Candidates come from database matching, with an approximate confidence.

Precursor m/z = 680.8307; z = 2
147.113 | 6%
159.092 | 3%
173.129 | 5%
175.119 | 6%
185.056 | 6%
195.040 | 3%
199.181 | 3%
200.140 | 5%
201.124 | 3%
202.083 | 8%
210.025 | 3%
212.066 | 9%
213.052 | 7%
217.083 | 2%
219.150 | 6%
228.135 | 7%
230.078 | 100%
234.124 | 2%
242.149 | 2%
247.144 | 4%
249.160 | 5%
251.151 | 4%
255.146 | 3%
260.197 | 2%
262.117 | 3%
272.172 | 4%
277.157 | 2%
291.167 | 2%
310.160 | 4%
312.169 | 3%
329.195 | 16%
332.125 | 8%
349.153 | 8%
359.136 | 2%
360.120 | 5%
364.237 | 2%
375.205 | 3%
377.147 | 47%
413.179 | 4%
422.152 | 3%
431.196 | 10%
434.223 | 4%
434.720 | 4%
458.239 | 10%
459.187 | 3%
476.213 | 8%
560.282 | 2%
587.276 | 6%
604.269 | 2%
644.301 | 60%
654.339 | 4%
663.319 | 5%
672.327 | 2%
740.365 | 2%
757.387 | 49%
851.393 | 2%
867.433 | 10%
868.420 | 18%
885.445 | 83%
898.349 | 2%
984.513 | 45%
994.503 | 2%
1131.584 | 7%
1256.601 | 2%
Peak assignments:
m/z 175.119: y1 +R
m/z 272.172: y2 +P
m/z 329.195: y3 +G
m/z 458.239: y4 +E
m/z 587.276: y5 +E
m/z 644.301: y6 +G
m/z 757.387: y7 +L
m/z 885.445: y8 +Q
m/z 984.513: y9 +V
m/z 1131.584: y10 +F
m/z 230.078: b2 +DN
m/z 377.147: b3 +F
m/z 476.213: b4 +V
m/z 604.269: b5 +Q
m/z 255.146: y2-NH3
m/z 312.169: y3-NH3
m/z 740.365: y7-NH3
m/z 867.433: y8-H2O
m/z 868.420: y8-NH3
m/z 434.223: y8-H2O²⁺
m/z 212.066: b2-H2O
m/z 213.052: b2-NH3
m/z 359.136: b3-H2O
m/z 360.120: b3-NH3
m/z 459.187: b4-NH3
m/z 202.083: a2
m/z 349.153: a3
m/z 200.140: internal VQ-CO
m/z 219.150: internal FV-CO
m/z 228.135: internal VQ
m/z 234.124: internal NF-CO
m/z 242.149: internal QL
m/z 247.144: internal FV
m/z 262.117: internal NF
m/z 375.205: internal FVQ
Suggested sequence: DNFVQLGEEGPR, 99%
Chemical formula: C58H89N17O21
Monoisotopic mass: 1359.6419 Da
Mass error: +3.6 ppm
Bonds covered: 10 of 11
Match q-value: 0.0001
Measured neutral mass: 1359.647 Da

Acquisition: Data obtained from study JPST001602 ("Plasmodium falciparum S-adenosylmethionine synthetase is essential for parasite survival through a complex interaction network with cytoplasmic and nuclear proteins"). The sample: organism: Plasmodium falciparum; strain: NF54; extract: streptavidin pull-down of biotinylated proteins; method: nanoLC-MS/MS Orbitrap Exploris 480 DDA positive mode. Proteolysis: trypsin. MS2 fragmentation method: HCD.